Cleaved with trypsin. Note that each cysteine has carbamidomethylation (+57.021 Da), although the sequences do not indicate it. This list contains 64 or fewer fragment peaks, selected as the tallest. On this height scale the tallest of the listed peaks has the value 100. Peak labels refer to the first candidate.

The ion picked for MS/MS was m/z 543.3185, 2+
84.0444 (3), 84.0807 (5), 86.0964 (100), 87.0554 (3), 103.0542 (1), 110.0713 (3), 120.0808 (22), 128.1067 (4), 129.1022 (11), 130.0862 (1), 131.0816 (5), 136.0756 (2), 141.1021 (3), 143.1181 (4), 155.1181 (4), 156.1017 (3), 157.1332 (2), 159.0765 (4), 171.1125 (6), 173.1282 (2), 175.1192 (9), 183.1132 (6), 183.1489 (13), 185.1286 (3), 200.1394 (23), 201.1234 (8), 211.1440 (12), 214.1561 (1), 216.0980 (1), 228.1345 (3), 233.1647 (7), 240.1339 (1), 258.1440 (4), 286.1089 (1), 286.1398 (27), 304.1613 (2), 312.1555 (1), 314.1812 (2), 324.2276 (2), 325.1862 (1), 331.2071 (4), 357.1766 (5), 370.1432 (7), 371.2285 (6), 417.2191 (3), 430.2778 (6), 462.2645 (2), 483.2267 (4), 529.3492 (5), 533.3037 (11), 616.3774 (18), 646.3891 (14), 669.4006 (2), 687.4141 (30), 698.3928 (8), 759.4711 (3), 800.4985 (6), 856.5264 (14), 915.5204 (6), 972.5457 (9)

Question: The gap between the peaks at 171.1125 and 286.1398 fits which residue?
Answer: They sit 115.0273 apart, and that matches aspartate (D) (residue mass 115.0269).

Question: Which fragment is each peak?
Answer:
  86.0964 imm. L/I
  131.0816 internal AS-CO
  143.1181 a2+
  157.1332 internal IA-CO
  159.0765 internal AS
  171.1125 b2+
  175.1192 y1+
  185.1286 internal IA
  258.1440 a3+
  286.1398 b3+
  314.1812 y3-NH3+
  331.2071 y3+
  357.1766 internal GDIA
  371.2285 internal IASV
  430.2778 y4+
  529.3492 y5+
  616.3774 y6+
  669.4006 y7-H2O+
  687.4141 y7+
  800.4985 y8+
  915.5204 y9+
  972.5457 y10+

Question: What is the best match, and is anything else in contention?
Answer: IGDIASVVGVR
Assignment confidence: high, 99%

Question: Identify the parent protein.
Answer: Flagellar P-ring protein (flgI, O25028, Helicobacter pylori), residues 22 to 32.

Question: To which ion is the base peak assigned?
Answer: What appears at m/z 86.0964 is imm. L/I, namely the immonium ion of leucine or isoleucine.

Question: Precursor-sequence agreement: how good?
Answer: Error in ppm: -1.5 (calculated m/z 543.3193).